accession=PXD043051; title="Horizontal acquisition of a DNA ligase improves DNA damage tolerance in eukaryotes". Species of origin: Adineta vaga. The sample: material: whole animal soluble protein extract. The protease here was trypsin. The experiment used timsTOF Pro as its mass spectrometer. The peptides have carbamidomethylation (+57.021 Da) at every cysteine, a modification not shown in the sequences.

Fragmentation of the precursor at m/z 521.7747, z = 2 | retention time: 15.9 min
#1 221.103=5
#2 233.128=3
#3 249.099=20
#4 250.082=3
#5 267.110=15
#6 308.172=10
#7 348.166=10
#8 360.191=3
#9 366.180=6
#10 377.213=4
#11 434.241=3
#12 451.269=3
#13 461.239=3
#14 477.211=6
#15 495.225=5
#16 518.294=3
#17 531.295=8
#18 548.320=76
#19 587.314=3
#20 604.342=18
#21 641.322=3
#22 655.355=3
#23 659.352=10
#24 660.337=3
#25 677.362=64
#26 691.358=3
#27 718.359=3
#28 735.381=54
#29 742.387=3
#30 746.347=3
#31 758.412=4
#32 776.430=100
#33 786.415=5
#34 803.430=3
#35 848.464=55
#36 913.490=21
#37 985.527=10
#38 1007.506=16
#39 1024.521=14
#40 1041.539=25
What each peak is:
776.430	y6
548.320	y4
677.362	y5
913.490	y7
249.099	b2-H2O
267.110	b2
348.166	b3-H2O
659.352	y5-H2O
531.295	y4-NH3
477.211	b4-H2O
366.180	b3
495.225	b4
758.412	y6-H2O
660.337	y5-NH3
451.269	y3
434.241	y3-NH3
Call: EHVEPYIR (favoured, 80%); EHVEPYLR (outside chance, 20%)
Measured neutral mass: 1041.535 Da